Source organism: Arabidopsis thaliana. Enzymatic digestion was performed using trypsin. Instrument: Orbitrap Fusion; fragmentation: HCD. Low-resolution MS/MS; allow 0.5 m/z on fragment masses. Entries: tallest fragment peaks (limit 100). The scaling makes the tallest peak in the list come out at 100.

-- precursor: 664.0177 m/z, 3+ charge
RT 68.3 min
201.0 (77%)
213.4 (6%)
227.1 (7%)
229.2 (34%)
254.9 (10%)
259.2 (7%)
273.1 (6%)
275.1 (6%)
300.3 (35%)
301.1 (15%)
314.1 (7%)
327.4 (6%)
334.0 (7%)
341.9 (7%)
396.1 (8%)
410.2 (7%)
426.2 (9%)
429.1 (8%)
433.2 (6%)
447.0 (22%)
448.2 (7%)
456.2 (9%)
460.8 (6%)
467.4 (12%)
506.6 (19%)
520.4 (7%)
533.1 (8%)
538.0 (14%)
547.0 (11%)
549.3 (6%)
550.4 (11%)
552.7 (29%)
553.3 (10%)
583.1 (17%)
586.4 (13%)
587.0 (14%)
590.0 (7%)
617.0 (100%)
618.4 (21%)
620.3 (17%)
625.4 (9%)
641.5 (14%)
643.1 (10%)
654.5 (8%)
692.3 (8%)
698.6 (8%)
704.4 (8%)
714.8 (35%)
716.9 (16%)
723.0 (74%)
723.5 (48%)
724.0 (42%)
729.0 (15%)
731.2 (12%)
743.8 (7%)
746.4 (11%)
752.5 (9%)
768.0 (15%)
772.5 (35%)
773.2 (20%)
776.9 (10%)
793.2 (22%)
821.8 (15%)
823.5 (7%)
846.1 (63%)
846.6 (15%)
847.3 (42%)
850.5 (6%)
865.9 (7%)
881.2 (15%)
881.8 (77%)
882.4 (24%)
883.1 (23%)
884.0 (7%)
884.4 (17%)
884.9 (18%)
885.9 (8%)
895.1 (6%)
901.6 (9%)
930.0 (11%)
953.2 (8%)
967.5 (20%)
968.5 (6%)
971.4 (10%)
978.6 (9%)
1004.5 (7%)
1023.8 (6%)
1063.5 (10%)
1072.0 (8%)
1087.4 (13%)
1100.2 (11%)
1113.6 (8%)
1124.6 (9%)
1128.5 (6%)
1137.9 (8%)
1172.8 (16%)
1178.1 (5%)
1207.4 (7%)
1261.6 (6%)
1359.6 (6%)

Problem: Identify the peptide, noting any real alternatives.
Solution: DIAFVPDEPSRGFLLGTR
Probability: 0.99

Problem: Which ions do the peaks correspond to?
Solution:
y_10(2+) 552.7
y_11(2+) 617.0
y_13(2+) 723.0
y_14(2+) 772.5
y_15(2+) 846.1
y_16(2+) 881.8
b_2 229.2
b_3 300.3
b_12(2+) 643.1
b_14(2+) 773.2
y_2-NH3 259.2
y_7-NH3 746.4
y_8-H2O 901.6
b_6-H2O 625.4
a_2 201.0

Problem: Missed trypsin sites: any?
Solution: 1 altogether: after R11.

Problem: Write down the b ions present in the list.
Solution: b2, b3, b12 and b14.